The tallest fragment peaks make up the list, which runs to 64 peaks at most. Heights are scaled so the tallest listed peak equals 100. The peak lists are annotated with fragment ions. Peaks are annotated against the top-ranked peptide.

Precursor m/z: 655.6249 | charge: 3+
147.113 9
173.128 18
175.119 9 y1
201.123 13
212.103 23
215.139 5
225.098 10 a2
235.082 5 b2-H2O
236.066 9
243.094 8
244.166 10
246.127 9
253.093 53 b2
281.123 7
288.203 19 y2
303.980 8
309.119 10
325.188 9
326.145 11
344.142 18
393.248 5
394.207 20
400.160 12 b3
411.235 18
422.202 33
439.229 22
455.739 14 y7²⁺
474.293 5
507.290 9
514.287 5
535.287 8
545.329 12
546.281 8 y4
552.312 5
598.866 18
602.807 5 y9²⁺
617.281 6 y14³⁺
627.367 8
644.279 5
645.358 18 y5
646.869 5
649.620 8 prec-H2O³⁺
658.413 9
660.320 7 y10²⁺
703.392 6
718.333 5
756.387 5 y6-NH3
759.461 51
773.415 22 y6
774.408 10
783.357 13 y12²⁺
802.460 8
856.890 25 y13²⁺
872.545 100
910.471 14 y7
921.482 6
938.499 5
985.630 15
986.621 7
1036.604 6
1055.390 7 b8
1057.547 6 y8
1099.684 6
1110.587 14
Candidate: DHFMDDFFHQVEEIR
Confidence: 99%
Formula: C88H121N23O27S | Monoisotopic mass: 1963.8523 Da | Error: +0.3 ppm | Backbone bonds with an ion: 12 of 14 | Precursor neutral mass: 1963.853 Da | Order not fixed by the main ion series: M4-D5
Probable second peptide in the scan: GGPNIITLADIVK/2 at m/z 655.89, with y1 147.11, b3 212.10, b4 326.15, b5 439.23, y4 474.29, y5 545.33, b6 552.31, y6 658.41, y7 759.46, y8 872.55, y9 985.63

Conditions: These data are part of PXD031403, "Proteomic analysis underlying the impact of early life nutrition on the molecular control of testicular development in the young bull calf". Sample source (organism): Bos taurus. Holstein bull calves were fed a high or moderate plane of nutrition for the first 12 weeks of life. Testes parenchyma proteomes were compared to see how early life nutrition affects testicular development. Sample conditions: material: testes parenchyma. For digestion, trypsin was used. Acquisition: HCD on Q Exactive.